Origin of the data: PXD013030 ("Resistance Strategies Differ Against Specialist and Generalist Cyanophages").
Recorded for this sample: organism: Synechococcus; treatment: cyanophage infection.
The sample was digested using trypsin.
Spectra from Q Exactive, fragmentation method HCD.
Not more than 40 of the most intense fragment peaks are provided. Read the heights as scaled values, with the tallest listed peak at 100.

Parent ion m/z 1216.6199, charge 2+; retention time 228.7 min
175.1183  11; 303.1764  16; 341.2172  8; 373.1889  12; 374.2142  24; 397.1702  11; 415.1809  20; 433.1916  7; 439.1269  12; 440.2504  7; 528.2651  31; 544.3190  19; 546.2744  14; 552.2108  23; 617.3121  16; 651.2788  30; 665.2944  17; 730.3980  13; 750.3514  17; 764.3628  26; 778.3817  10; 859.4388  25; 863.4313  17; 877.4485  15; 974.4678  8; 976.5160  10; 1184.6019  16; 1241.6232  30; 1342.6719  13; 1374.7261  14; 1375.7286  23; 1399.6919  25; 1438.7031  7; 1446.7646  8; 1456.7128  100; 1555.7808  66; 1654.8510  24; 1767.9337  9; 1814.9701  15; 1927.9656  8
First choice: LIN[+0.9840]YC[+57.0215]LVVGGTGPLDEWGIAGAR - 50%
Assignments:
m/z 175.1183: y1
m/z 303.1764: y3
m/z 373.1889: int(C[+57.0215]LV)
m/z 374.2142: y4
m/z 439.1269: int(N[+0.9840]YC[+57.0215])
m/z 544.3190: y6
m/z 552.2108: int(IN[+0.9840]YC[+57.0215])
m/z 665.2944: b5
m/z 730.3980: y7
m/z 778.3817: b6
m/z 859.4388: y8
m/z 877.4485: b7
m/z 974.4678: y9
m/z 976.5160: b8
m/z 1184.6019: y11
m/z 1241.6232: y12
m/z 1342.6719: y13
m/z 1399.6919: y14
m/z 1438.7031: y15-H2O
m/z 1456.7128: y15
m/z 1555.7808: y16
m/z 1654.8510: y17
m/z 1767.9337: y18
m/z 1927.9656: y19